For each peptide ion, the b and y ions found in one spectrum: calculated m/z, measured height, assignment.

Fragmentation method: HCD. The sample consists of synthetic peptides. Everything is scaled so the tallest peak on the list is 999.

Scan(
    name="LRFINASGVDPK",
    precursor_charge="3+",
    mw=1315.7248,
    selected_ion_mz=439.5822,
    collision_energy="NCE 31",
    mass_to_charge=[147.11,244.17,258.14,270.19,322.70,358.22,359.19,417.26,458.26,515.28,530.34,602.31,644.39,673.35,715.42,787.39,802.46,859.48],
    ab=[170,999,10,40,40,20,40,80,20,250,140,200,270,60,150,10,10,40],
    assignment=["y(1)","y(2)","y(5)++","b(2)","b(5)++","b(6)++","y(3)","b(3)","y(4)","y(5)","b(4)","y(6)","b(5)","y(7)","b(6)","y(8)","b(7)","b(8)"]
)

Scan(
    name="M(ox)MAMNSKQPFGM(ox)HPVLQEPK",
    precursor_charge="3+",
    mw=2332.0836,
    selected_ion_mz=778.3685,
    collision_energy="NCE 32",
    mass_to_charge=[147.11,187.11,244.17,279.08,350.12,373.21,405.74,474.27,481.16,501.27,576.30,595.20,614.35,698.36,810.33,810.47,826.43,869.95,926.97,938.39,947.53,992.49,1028.01,1045.47,1093.53,1151.59,1386.57,1395.71],
    ab=[192,38,960,653,788,58,96,115,115,77,58,58,173,327,58,999,96,154,211,173,173,230,288,77,77,96,58,365],
    assignment=["y(1)","y(3)++","y(2)","b(2)","b(3)","y(3)","y(7)++","y(8)++","b(4)","y(4)","y(10)++","b(5)","y(5)","y(12)++","b(7)","y(7)","y(14)++","y(15)++","y(16)++","b(8)","y(8)","y(17)++","y(18)++","b(18)++","y(19)++","y(10)","b(12)","y(12)"]
)

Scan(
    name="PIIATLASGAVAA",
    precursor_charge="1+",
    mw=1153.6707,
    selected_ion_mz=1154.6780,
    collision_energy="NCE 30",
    mass_to_charge=[211.14,324.23,395.27,496.31,609.40,680.43,767.47,824.49,895.52,994.59],
    ab=[710,999,810,810,611,488,255,322,633,155],
    assignment=["b(2)","b(3)","b(4)","b(5)","b(6)","b(7)","b(8)","b(9)","b(10)","b(11)"]
)

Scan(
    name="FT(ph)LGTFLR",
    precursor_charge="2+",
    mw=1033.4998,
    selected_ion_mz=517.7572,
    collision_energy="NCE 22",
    mass_to_charge=[175.12,288.20,329.09,353.72,435.27,442.17,499.20,536.32,593.34,706.42,887.44],
    ab=[70,50,370,20,110,40,40,130,999,749,120],
    assignment=["y(1)","y(2)","b(2)","y(6)++","y(3)","b(3)","b(4)","y(4)","y(5)","y(6)","y(7)"]
)

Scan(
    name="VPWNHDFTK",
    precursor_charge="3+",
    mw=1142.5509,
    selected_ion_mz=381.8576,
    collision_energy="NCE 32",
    mass_to_charge=[147.11,197.13,248.16,324.16,381.18,395.23,474.22,510.26,522.75,647.31,761.36,947.44],
    ab=[859,140,649,200,230,609,300,789,240,779,999,450],
    assignment=["y(1)","b(2)","y(2)","y(5)++","y(6)++","y(3)","y(7)++","y(4)","y(8)++","y(5)","y(6)","y(7)"]
)

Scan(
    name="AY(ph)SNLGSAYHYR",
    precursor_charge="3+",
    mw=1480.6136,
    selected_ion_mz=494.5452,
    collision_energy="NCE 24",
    mass_to_charge=[175.12,238.12,315.07,319.66,338.18,355.17,398.69,402.11,427.20,475.24,483.74,516.15,540.76,572.73,584.28,629.23,638.30,686.25,705.80,709.34,773.29,796.37,844.32,853.40,966.48,1007.39],
    ab=[60,110,480,180,150,150,200,80,500,370,200,270,160,40,999,120,390,70,430,200,30,210,50,340,60,10],
    assignment=["y(1)","y(3)++","b(2)","y(4)++","y(2)","y(5)++","y(6)++","b(3)","y(7)++","y(3)","y(8)++","b(4)","y(9)++","b(10)++","y(10)++","b(5)","y(4)","b(6)","y(11)++","y(5)","b(7)","y(6)","b(8)","y(7)","y(8)","b(9)"]
)

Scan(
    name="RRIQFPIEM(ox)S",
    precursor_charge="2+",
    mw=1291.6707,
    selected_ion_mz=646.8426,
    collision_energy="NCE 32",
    mass_to_charge=[106.05,253.09,313.21,351.21,382.13,399.74,426.29,456.28,520.80,554.35,592.26,594.32,701.42,739.33,911.56,1040.60],
    ab=[50,110,50,40,50,120,20,150,999,50,150,180,110,40,40,60],
    assignment=["y(1)","y(2)","b(2)","b(5)++","y(3)","b(6)++","b(3)","b(7)++","b(8)++","b(4)","y(5)","b(9)++","b(5)","y(6)","b(7)","b(8)"]
)